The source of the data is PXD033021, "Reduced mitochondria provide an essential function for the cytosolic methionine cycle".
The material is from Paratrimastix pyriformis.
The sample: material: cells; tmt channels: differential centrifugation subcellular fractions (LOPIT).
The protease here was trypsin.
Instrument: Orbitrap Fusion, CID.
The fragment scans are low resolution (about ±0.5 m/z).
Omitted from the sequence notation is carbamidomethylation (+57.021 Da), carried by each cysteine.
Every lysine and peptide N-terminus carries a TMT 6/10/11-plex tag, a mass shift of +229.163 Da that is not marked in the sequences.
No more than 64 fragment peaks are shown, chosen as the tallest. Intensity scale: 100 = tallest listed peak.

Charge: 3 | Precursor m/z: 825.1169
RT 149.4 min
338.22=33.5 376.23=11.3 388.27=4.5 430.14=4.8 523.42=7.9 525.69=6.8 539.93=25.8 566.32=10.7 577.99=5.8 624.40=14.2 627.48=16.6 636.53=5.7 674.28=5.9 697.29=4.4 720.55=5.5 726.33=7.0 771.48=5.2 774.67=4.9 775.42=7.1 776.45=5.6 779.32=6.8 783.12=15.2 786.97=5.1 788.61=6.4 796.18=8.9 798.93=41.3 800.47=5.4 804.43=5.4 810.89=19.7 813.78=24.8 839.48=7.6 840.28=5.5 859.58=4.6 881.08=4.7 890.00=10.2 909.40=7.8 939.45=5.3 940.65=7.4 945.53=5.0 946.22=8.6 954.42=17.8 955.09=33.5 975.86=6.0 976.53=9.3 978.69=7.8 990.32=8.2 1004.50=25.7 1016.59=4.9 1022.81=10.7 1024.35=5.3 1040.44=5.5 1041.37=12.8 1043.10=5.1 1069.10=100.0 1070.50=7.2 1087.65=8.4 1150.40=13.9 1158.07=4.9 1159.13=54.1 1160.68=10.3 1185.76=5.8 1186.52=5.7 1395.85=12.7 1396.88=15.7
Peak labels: y2 338.22; y4 566.32; y6 796.18; y7 909.40; y9 1185.76; y11 1395.85; b2 430.14; b4 674.28; b5 775.42; b7 2+ 539.93; b11 2+ 783.12; b12 2+ 839.48; b13 2+ 890.00; b14 2+ 954.42; b17 2+ 1150.40; y6-NH3 779.32; y8-H2O or b15 2+ 1004.50; y16 2+ or y8 1022.81
Proposed sequence: AEMLTFRPIYILTEVEYR (prob. 99%)
Mods: only the fixed ones; Theoretical neutral mass: 2472.3290 Da; Precursor mass error: -0.0 ppm; Intensity explained: 29%; Cleavages seen: 11 of 17; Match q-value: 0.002; Precursor neutral mass: 2472.329 Da; Peptide ends: one end was not made by the enzyme